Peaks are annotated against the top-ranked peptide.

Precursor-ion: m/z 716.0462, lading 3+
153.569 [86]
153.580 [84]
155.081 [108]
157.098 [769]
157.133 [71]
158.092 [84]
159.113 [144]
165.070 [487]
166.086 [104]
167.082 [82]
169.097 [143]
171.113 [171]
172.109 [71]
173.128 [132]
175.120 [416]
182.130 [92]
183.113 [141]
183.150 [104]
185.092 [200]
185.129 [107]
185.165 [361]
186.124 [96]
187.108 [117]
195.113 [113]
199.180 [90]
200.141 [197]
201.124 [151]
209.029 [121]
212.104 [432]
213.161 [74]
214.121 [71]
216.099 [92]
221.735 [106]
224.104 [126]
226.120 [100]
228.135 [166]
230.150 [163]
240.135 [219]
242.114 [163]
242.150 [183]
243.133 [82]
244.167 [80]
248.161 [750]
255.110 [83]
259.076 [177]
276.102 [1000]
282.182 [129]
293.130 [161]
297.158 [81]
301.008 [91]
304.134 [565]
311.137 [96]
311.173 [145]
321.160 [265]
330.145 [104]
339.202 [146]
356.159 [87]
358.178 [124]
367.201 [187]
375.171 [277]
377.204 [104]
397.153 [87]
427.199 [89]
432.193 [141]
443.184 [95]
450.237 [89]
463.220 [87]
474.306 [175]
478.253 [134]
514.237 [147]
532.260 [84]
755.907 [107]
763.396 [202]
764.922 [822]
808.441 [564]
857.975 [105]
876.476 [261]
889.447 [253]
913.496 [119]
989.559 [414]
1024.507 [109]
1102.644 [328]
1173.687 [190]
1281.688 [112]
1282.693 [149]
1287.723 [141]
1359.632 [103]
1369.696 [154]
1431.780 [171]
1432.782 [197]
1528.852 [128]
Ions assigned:
  248.16 y(2) +TK
  377.20 y(3) +E
  478.25 y(4) +T
  763.40 y(6) +RE
  876.48 y(7) +I
  989.56 y(8) +I
  1102.64 y(9) +L
  1173.69 y(10) +A
  1287.72 y(11) +N
  1431.78 y(13) +GS
  1528.85 y(14) +P
  764.92 y(14)^2
  808.44 y(15)^2 +S
  857.98 y(16)^2 +V
  157.10 b(2) +GV
  304.13 b(3) +M[Oxidation]
  432.19 b(4) +Q
  230.15 y(2)-H2O
  755.91 y(14)-H2O^2
  913.50 y(17)-NH3^2
  240.14 b(3)-CH4SO
  514.24 b(5)-NH3
  224.10 int(SPG-H2O)
  242.11 int(SPG)
  356.16 int(PGSN)
  375.17 int(VM[Oxidation]Q)
  1432.78 y(13)+i
Top candidate: GVM[Oxidation]QVSPGSNALIIRETETK
Certainty: 99%
Modifications: oxidation on M3
Elemental formula: C90H156N26O32S
Monoisotopic mass: 2145.1100 Da
Mass error: +3.2 ppm
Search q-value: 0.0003
Protein match: Putative Type IV pili biogenesis protein PilQ (NITMOv2_1246, A0A0K2G9X9)
Protein's organism: Nitrospira moscoviensis
Precursor neutral mass: 2145.117 Da
Stretches of unproven order: G1-V2, G8-S9, R15-E16, T19-K20

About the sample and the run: The specimen is from Nitrospira moscoviensis. Sample details: strain: M-1; genome: NZ_CP011801.1; material: cells; medium: NOB mineral salts medium with nitrite; setting: membrane bioreactor, steady state; extract: membrane protein fraction (DDM solubilised). The peptides result from digestion with trypsin. Run on Q Exactive.